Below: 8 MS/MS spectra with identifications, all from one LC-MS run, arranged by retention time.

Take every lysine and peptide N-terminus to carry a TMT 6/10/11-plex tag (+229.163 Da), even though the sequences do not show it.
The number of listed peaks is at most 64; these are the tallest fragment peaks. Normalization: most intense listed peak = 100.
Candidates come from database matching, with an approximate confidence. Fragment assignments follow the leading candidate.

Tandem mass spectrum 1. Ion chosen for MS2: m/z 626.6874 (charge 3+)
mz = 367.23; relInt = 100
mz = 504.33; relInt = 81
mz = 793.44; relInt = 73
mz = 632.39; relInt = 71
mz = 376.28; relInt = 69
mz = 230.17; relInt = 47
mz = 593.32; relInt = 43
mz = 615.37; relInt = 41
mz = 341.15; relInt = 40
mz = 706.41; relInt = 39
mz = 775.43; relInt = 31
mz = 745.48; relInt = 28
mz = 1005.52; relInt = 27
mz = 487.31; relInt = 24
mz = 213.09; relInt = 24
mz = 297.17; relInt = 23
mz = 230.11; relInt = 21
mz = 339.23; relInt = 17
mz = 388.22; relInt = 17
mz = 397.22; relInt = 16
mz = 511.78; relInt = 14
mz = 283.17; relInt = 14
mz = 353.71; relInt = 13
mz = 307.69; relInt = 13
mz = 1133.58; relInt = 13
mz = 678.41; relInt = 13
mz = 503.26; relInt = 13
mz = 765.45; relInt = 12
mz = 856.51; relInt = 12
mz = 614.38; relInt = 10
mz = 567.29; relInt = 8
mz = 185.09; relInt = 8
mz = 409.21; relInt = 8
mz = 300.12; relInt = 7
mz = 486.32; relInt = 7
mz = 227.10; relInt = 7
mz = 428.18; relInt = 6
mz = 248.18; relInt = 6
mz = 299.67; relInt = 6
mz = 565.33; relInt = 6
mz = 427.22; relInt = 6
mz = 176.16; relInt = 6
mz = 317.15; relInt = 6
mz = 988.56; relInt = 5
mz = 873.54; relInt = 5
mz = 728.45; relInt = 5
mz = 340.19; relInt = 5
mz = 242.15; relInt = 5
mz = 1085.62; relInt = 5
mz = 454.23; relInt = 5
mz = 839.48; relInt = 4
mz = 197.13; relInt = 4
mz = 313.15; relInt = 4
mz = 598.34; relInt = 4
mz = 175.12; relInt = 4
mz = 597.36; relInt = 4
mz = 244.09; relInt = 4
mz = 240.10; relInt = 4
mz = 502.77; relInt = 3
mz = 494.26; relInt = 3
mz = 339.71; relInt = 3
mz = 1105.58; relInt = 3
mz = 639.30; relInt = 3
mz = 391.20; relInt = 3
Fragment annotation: b1 367.23; y2 504.33; b5 793.44; y3 632.39; y1 376.28; cleaved tag 230.17; b3 593.32; y3-17 615.37; internal PDQ 341.15; b4 706.41; b5-18 775.43; y4 745.48; b7 1005.52; y2-17 487.31; internal PD 213.09; b3^2+ 297.17; a1 339.23; b5-18^2+ 388.22; b5^2+ 397.22; b4^2+ 353.71; b8 1133.58; a4 678.41; b7^2+ 503.26; a5 765.45; y5-17 856.51; y3-18 614.38; b8^2+ 567.29; internal SP 185.09; internal SPD 300.12; y2-18 486.32; internal PE 227.10; internal SPDQ 428.18; a3 565.33; internal PELS 427.22; y6 988.56; y5 873.54; y4-17 728.45; internal PEL 340.19; internal QL 242.15; y7 1085.62; internal PDQL 454.23; internal DQ 244.09; b7-18^2+ 494.26; a8 1105.58; internal PELSPD 639.30
Peptide matches:
1) HPELSPDQLQQK	99%

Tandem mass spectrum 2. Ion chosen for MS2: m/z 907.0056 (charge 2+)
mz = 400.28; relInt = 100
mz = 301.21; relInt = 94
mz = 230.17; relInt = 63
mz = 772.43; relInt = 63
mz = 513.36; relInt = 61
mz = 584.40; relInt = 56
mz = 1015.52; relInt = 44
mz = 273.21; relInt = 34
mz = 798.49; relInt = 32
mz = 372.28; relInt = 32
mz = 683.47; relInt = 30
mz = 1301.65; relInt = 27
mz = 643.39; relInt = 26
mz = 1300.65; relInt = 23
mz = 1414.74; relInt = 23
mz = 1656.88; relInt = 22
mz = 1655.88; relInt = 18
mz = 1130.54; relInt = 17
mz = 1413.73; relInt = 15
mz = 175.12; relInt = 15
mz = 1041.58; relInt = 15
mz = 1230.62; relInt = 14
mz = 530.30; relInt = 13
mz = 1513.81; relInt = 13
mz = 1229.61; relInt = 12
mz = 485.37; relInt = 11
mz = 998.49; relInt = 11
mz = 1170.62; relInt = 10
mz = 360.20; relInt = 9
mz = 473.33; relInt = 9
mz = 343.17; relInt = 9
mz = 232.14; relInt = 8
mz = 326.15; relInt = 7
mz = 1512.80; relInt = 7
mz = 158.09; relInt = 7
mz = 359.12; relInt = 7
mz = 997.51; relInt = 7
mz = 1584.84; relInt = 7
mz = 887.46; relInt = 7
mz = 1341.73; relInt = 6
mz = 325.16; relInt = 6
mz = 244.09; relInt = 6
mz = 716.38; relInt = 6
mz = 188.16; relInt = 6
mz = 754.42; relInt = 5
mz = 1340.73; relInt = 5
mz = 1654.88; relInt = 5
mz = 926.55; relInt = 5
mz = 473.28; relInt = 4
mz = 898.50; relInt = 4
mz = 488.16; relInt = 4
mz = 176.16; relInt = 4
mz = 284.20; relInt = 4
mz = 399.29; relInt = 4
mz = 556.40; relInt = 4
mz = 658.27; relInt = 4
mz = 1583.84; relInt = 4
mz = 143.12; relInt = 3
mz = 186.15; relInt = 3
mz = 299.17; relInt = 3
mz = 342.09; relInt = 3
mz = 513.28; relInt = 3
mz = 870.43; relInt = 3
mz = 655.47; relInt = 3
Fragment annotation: b2 400.28; b1 301.21; cleaved tag 230.17; y7 772.43; b3 513.36; b4 584.40; y9 1015.52; a1 273.21; b6 798.49; a2 372.28; b5 683.47; y12 13C 1301.65; y6 643.39; y12 1300.65; y13 13C 1414.74; y10 1130.54; y13 1413.73; y1 175.12; b8 1041.58; y11 13C 1230.62; y5 530.30; y14 13C 1513.81; y11 1229.61; a3 485.37; y9-17 998.49; b9 1170.62; y3 360.20; y3-17 343.17; y2 232.14; y14 1512.80; y1-17 158.09; internal DQD 359.12; y9-18 997.51; y8 887.46; b11 13C 1341.73; internal DQ 244.09; y7-18 754.42; b11 1340.73; b7 926.55; y4 473.28; prec-17^2+ 898.50; internal DQDE 488.16; internal VIA 284.20; a4 556.40; internal GIQ 299.17; y5-17 513.28; y8-17 870.43; a5 655.47
Peptide matches:
1) AVIAVDQDELGIQGR	99%

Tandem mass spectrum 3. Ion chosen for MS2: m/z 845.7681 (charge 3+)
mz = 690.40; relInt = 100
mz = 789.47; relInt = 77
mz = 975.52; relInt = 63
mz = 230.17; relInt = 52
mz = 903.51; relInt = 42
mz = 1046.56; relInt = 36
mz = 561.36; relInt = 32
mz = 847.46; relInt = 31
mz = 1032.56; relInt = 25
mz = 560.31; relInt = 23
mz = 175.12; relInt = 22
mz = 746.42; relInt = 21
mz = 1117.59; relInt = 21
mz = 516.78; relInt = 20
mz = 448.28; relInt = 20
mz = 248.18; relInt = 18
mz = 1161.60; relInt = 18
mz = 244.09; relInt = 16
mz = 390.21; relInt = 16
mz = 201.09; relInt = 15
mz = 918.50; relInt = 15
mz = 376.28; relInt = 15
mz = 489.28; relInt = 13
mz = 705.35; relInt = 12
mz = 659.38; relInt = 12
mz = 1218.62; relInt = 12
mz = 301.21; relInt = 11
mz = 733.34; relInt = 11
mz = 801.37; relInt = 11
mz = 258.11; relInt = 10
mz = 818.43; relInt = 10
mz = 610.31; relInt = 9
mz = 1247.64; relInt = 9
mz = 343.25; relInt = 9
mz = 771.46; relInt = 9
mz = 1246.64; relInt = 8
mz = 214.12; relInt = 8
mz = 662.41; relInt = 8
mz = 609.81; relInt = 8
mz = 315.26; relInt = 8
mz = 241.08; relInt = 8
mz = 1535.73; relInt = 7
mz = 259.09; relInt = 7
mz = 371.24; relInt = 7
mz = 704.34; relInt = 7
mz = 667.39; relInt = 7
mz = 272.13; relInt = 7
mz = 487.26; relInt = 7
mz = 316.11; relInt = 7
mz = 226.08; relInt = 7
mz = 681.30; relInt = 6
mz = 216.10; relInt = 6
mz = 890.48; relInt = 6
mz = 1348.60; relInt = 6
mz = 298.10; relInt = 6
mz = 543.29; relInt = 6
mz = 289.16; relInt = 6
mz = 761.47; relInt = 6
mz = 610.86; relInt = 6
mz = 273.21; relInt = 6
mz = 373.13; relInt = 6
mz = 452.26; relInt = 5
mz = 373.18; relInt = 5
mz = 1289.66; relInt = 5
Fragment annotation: b4 690.40; b5 789.47; y10 975.52; cleaved tag 230.17; b6 903.51; y11 1046.56; b3 561.36; y8 847.46; b7 1032.56; y5 560.31; y1 175.12; y7 746.42; y12 1117.59; b2 448.28; b8 1161.60; internal NE 244.09; y3 390.21; internal AE 201.09; y9 918.50; y4 489.28; y6 659.38; b9 1218.62; b1 301.21; internal EGA 258.11; y13 13C 1247.64; b5-18 771.46; y13 1246.64; internal VN 214.12; a4 662.41; internal EE-18 241.08; internal EE 259.09; y2-17 272.13; internal EEG 316.11; internal NE-18 226.08; internal TN 216.10; internal EEG-18 298.10; y5-17 543.29; y2 289.16; a5 761.47; a1 273.21; internal NEE 373.13; y3-17 373.18; b10 1289.66
Peptide matches:
1) AFLEVNEEGAEAAGATSVAVTNR	99%

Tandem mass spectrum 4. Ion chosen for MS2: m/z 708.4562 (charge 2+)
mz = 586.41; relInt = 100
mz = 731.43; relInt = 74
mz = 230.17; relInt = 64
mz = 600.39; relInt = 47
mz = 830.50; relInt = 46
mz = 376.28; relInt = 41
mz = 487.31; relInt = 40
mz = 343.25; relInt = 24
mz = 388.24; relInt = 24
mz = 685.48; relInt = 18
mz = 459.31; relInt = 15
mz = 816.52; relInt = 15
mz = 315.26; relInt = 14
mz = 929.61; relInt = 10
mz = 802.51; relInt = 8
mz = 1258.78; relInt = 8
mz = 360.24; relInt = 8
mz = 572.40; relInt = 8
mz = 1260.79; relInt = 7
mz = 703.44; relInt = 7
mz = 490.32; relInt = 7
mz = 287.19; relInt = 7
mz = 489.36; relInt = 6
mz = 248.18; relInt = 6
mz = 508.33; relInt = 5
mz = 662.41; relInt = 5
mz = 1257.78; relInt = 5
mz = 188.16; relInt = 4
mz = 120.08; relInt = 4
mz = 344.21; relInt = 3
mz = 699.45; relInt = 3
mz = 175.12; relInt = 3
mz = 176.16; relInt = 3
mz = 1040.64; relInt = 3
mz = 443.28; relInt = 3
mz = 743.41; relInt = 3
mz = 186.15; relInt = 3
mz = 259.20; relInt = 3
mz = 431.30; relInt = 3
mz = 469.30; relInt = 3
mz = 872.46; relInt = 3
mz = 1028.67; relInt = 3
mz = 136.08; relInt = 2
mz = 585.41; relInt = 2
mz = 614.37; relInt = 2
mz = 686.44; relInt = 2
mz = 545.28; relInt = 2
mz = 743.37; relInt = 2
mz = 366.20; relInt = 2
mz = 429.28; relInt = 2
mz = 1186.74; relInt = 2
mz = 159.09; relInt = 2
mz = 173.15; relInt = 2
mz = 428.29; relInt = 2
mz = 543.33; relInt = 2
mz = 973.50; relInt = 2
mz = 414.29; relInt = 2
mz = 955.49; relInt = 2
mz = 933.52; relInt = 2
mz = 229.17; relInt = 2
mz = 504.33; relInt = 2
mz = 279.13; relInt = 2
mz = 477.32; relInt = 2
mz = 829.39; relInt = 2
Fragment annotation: y3 586.41; b5 731.43; cleaved tag 230.17; b4 600.39; b6 830.50; y1 376.28; b3 487.31; b2 388.24; y4 685.48; a3 459.31; y5 816.52; y6 929.61; a6 802.51; a2 360.24; a4 572.40; a5 703.44; b1 287.19; y2 489.36; prec-18^2+ 699.45; b8 1040.64; a1 259.20; b3-18 469.30; y7 1028.67
Peptide matches:
1) GTVIMVPLK	99%

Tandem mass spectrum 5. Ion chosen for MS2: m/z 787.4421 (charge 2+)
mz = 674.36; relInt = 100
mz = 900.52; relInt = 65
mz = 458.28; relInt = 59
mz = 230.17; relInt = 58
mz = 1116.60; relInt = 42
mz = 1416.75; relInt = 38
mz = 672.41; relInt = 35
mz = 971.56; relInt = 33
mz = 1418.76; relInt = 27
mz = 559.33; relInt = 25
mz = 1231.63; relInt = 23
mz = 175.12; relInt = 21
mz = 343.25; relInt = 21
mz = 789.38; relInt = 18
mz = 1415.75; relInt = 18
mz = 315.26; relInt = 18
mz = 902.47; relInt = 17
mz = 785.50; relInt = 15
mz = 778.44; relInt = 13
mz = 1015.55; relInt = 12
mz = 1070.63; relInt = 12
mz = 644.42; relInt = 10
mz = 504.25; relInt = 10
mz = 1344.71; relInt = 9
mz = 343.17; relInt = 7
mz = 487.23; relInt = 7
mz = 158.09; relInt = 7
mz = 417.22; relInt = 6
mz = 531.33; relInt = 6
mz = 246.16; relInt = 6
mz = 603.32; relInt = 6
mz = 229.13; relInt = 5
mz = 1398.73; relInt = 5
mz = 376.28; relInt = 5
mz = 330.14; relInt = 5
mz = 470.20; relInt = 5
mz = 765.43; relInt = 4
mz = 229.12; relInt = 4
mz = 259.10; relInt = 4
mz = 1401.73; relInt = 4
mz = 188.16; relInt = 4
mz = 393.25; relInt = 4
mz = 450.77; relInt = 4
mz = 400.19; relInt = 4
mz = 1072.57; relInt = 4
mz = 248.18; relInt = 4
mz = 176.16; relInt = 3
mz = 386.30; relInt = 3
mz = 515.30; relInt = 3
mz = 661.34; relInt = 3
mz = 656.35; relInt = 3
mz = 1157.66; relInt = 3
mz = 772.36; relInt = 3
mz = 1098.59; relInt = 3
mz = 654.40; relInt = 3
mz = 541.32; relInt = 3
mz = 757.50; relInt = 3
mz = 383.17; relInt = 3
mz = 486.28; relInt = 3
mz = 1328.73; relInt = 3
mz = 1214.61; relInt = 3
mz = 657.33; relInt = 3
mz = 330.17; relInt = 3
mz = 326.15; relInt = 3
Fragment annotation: y7 674.36; b6 900.52; b2 458.28; cleaved tag 230.17; y11 1116.60; b4 672.41; b7 971.56; b3 559.33; y12 1231.63; y1 175.12; b1 343.25; y8 789.38; a1 315.26; y9 902.47; b5 785.50; prec-18^2+ 778.44; y10 1015.55; b8 1070.63; a4 644.42; y5 504.25; y3-17 343.17; y5-17 487.23; y1-17 158.09; y4 417.22; a3 531.33; y2 246.16; y6 603.32; y2-17 229.13; internal SGNA 330.14; internal LD 229.12; internal SGN 259.10; y4-17 400.19; y7-18 656.35; b9 1157.66; y8-17 772.36; y11-18 1098.59; b4-18 654.40; b3-18 541.32; a5 757.50; b11 1328.73; y12-17 1214.61; y7-17 657.33; internal DTL 330.17
Peptide matches:
1) LDTLLDAVSGNAR	99%

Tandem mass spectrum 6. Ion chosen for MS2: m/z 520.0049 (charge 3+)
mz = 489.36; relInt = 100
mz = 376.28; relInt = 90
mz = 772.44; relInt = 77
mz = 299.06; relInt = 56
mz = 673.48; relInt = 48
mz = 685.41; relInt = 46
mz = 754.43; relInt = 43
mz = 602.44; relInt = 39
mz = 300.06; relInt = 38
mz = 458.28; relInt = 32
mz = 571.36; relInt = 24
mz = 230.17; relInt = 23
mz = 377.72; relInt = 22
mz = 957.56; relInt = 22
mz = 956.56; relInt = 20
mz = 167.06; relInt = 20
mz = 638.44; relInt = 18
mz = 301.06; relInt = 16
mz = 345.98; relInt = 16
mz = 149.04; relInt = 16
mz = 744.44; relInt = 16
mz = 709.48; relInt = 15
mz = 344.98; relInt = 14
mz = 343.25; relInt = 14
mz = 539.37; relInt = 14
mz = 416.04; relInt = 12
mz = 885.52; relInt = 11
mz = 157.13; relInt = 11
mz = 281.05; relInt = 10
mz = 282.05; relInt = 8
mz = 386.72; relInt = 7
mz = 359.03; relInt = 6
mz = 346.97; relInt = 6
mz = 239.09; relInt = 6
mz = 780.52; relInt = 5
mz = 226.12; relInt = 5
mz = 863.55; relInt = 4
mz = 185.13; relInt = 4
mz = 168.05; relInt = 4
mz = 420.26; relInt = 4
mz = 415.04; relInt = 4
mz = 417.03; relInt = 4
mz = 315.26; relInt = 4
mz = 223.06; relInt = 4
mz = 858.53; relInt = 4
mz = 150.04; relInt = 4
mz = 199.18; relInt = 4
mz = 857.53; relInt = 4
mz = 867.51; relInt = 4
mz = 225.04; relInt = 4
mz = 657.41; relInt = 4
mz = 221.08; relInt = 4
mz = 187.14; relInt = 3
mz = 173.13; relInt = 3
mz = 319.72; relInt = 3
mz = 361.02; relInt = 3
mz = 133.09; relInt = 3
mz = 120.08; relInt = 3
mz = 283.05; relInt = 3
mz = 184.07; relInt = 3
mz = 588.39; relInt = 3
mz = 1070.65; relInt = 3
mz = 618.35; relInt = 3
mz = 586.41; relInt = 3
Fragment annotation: y2 489.36; y1 376.28; b5 772.44; y4 673.48; b4 685.41; b5-18 754.43; y3 602.44; b2 458.28; b3 571.36; cleaved tag 230.17; b7 13C 957.56; b7 956.56; a5 744.44; b1 343.25; b6 885.52; internal IA-28 157.13; internal IA 185.13; a1 315.26; a6 13C 858.53; a6 857.53; b6-18 867.51; a4 657.41
Peptide matches:
1) LDLNSIAILK	99%

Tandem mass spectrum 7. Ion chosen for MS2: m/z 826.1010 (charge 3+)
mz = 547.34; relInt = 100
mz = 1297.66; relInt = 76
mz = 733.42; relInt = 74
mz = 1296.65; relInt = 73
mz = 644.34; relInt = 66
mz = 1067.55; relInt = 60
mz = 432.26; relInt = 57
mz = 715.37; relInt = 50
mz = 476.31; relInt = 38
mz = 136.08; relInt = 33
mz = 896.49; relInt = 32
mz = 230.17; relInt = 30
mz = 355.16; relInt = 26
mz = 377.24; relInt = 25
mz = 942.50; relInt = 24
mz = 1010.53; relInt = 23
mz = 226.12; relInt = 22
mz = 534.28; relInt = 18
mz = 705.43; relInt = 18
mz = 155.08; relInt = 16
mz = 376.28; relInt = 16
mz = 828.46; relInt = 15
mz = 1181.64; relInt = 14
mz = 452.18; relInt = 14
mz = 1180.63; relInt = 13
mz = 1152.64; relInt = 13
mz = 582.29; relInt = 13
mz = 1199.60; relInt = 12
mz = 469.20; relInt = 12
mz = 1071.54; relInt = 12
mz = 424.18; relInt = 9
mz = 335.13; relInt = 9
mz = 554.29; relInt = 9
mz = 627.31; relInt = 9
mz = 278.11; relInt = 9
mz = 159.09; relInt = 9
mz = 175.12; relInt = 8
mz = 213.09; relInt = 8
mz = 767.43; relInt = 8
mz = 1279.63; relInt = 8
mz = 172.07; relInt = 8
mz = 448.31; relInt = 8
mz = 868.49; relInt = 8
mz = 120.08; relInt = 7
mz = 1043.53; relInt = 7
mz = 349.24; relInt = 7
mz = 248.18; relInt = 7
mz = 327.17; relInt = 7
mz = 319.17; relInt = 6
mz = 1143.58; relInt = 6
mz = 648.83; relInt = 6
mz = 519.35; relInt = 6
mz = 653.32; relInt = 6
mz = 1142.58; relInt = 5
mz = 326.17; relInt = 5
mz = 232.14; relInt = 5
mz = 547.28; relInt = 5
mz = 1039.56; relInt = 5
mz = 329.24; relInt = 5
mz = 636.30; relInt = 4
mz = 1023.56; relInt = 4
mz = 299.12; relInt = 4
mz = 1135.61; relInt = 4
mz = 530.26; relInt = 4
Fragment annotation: b3 547.34; y13 13C 1297.66; b4 733.42; y13 1296.65; y6 644.34; b7 1067.55; y4 432.26; y7 715.37; b2 476.31; imm Y 136.08; b5 896.49; cleaved tag 230.17; internal PGAE 355.16; b1 377.24; y9 942.50; b6 1010.53; internal PGA 226.12; a4 705.43; internal PG 155.08; y8 828.46; b8 13C 1181.64; b8 1180.63; a8 1152.64; internal PGAENL 582.29; y12 1199.60; internal PGAEN 469.20; y10 1071.54; internal YNG 335.13; y6-17 627.31; internal YN 278.11; imm W 159.09; y1 175.12; internal PD 213.09; y13-17 1279.63; internal NG 172.07; a2 448.31; a5 868.49; imm F 120.08; a1 349.24; y3 319.17; y11 13C 1143.58; y13^2+ 648.83; a3 519.35; y11 1142.58; internal PDL 326.17; y2 232.14; y5 547.28; a7 1039.56; y5-17 530.26
Peptide matches:
1) FVAWYNGLPGAENLAPDLSGR	99%

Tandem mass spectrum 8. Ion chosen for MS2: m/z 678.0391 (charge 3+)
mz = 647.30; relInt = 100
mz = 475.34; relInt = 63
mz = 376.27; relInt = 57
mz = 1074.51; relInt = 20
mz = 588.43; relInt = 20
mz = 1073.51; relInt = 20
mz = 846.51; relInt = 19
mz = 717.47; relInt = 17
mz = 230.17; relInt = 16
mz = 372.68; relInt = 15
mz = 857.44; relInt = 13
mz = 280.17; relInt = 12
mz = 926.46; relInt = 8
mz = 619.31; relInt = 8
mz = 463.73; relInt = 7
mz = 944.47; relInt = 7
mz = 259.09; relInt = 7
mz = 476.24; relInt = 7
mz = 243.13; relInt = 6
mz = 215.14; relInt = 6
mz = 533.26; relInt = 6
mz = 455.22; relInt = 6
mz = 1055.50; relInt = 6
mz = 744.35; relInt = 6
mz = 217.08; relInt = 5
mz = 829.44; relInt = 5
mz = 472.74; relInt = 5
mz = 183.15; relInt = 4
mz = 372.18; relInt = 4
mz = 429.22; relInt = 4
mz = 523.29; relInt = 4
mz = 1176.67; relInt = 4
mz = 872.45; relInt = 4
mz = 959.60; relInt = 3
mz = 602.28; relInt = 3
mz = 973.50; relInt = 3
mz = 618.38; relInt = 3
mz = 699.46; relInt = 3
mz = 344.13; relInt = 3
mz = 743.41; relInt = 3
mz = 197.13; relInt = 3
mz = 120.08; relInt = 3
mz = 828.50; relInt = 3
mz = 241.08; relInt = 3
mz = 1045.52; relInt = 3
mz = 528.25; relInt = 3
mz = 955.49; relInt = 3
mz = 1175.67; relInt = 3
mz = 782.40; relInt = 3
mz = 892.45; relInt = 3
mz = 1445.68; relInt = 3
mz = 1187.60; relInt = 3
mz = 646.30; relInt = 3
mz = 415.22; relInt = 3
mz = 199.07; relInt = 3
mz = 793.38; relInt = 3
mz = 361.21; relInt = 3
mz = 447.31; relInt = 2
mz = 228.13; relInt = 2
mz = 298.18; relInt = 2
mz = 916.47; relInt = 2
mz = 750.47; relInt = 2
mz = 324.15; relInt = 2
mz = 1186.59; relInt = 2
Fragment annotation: b4 647.30; y2 475.34; y1 376.27; b8 13C 1074.51; y3 588.43; b8 1073.51; y5 846.51; y4 717.47; cleaved tag 230.17; b6 857.44; internal PLS-18 280.17; b7-18 926.46; a4 619.31; b7 944.47; internal EE 259.09; b2 476.24; internal EI 243.13; internal EI-28 215.14; b3 533.26; b8-18 1055.50; b5 744.35; internal SE 217.08; a6 829.44; internal EIE 372.18; y8 13C 1176.67; y6 959.60; y4-18 699.46; y5-18 828.50; internal EE-18 241.08; a8 1045.52; y8 1175.67; b9 13C 1187.60; internal SE-18 199.07; b1 361.21; internal PLS 298.18; a7 916.47; b9 1186.59
Peptide matches:
1) MDGNPLSEIEEIVK	99%

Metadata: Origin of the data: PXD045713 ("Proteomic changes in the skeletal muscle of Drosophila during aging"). organism=Drosophila melanogaster. Recorded for this sample: run type: fraction series; strain: w1118; material: thorax (skeletal muscle), male; mixed conditions: age 1 week and 8 weeks; fraction: 12. Enzymatic digestion was performed using trypsin. Fragmentation by HCD; spectra measured on Orbitrap Fusion.